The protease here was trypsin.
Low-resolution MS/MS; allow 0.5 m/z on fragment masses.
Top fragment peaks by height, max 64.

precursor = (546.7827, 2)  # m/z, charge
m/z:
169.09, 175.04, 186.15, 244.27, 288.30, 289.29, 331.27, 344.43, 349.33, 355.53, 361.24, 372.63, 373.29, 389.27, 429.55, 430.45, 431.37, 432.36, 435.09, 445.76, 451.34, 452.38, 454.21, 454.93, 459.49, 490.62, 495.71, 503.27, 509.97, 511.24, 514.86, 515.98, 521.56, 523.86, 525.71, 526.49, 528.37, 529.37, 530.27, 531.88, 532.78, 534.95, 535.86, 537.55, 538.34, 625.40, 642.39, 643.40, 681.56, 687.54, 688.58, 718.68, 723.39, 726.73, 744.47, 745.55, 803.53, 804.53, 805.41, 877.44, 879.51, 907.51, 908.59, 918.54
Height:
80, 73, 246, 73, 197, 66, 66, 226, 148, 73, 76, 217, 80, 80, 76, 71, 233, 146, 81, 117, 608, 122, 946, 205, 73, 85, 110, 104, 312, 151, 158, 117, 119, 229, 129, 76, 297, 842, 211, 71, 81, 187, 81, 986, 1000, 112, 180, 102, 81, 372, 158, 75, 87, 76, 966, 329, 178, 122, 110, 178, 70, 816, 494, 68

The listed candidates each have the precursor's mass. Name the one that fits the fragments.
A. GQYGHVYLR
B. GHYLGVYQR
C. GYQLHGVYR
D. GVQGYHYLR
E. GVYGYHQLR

A, that is, GQYGHVYLR.

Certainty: confident
Peak labels: 537.55 -> precursor-H2O++, 744.47 -> y6, 454.21 -> y7++, 907.51 -> y7, 451.34 -> y3, 908.59 -> y7 isotope, 687.54 -> y5, 745.55 -> y6 isotope, 186.15 -> b2, 344.43 -> y5++, 288.30 -> y2, 642.39 -> b6, 688.58 -> y5 isotope, 349.33 -> b3, 452.38 -> y3 isotope, 625.40 -> b6-NH3, 169.09 -> b2-NH3, 389.27 -> b4-NH3, 175.04 -> y1, 918.54 -> b8, 331.27 -> b3-H2O